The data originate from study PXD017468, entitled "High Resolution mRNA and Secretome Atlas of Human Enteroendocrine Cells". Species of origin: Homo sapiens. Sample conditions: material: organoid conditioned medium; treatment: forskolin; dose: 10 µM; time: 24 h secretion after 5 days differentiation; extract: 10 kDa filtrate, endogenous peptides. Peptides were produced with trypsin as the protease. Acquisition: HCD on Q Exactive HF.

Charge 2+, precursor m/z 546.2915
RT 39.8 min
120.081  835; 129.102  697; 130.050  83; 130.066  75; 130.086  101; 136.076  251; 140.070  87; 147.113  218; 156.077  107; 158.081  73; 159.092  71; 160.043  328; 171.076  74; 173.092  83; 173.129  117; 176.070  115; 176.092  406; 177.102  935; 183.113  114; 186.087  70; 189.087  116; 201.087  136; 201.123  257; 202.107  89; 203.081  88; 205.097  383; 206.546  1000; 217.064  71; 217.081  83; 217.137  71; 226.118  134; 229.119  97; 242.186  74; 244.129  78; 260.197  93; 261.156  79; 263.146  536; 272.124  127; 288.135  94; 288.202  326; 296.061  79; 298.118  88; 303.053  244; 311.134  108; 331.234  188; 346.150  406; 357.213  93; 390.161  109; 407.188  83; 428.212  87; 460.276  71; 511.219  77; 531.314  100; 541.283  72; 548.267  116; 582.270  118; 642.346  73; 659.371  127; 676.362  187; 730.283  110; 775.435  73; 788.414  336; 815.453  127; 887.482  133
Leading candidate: GFVEQAEALK, very strong, 99%
PTMs: none | Molecular formula: C49H78N12O16 | Calculated monoisotopic mass: 1090.5659 Da | Matched intensity: 38% | Bonds covered: 8 of 9 | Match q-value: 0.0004 | Organism: Homo sapiens | Observed mass: 1090.568 Da | Specificity: one end was not made by the enzyme
Peak assignments:
120.081  835 (immonium F); 129.102  697 (y1-H2O); 130.050  83 (none); 130.066  75 (none); 130.086  101 (y1-NH3); 136.076  251 (none); 140.070  87 (none); 147.113  218 (y1); 156.077  107 (none); 158.081  73 (none); 159.092  71 (none); 160.043  328 (none); 171.076  74 (none); 173.092  83 (none); 173.129  117 (none); 176.070  115 (none); 176.092  406 (none); 177.102  935 (a2); 183.113  114 (none); 186.087  70 (none); 189.087  116 (none); 201.087  136 (none); 201.123  257 (none); 202.107  89 (none); 203.081  88 (none); 205.097  383 (b2); 206.546  1000 (none); 217.064  71 (none); 217.081  83 (none); 217.137  71 (none); 226.118  134 (none); 229.119  97 (none); 242.186  74 (y2-H2O); 244.129  78 (none); 260.197  93 (y2); 261.156  79 (none); 263.146  536 (none); 272.124  127 (int AEA); 288.135  94 (none); 288.202  326 (none); 296.061  79 (none); 298.118  88 (none); 303.053  244 (none); 311.134  108 (none); 331.234  188 (y3); 346.150  406 (none); 357.213  93 (none); 390.161  109 (none); 407.188  83 (none); 428.212  87 (int VEQA); 460.276  71 (y4); 511.219  77 (none); 531.314  100 (y5); 541.283  72 (none); 548.267  116 (none); 582.270  118 (none); 642.346  73 (y6-NH3); 659.371  127 (y6); 676.362  187 (none); 730.283  110 (none); 775.435  73 (none); 788.414  336 (y7); 815.453  127 (none); 887.482  133 (y8)